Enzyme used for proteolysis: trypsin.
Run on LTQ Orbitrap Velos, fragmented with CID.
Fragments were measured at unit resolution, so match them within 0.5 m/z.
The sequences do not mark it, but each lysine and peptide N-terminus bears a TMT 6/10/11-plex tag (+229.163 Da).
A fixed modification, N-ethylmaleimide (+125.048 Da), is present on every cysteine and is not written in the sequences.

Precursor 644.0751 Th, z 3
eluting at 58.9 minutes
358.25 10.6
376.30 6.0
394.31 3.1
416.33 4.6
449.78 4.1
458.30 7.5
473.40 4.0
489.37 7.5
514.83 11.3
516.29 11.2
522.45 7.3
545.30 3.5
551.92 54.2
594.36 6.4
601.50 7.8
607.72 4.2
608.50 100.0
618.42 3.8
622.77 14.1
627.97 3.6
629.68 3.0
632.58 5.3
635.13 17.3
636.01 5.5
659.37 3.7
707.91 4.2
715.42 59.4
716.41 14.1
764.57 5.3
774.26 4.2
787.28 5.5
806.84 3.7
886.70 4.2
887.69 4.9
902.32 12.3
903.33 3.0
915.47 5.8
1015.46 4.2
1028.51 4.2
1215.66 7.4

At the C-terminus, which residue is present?
It is lysine (K).

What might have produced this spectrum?
KMIAEAIPELK
Est. probability: 99%

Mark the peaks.
y1 = 376.30; y2 = 489.37; y3 = 618.42; y4 = 715.42; y7 = 1028.51; y7(2+) = 514.83; b3(2+) = 416.33; b4 = 902.32; b5(2+) = 516.29; b6(2+) = 551.92; b7 = 1215.66; b7(2+) = 608.50; y1-18 or y4(2+) = 358.25; y4 M+1 = 716.41; b4 M+1 = 903.33

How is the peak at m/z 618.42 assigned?
mz=618.42; ion=y3; description=the last 3 residues (ELK), charge 1+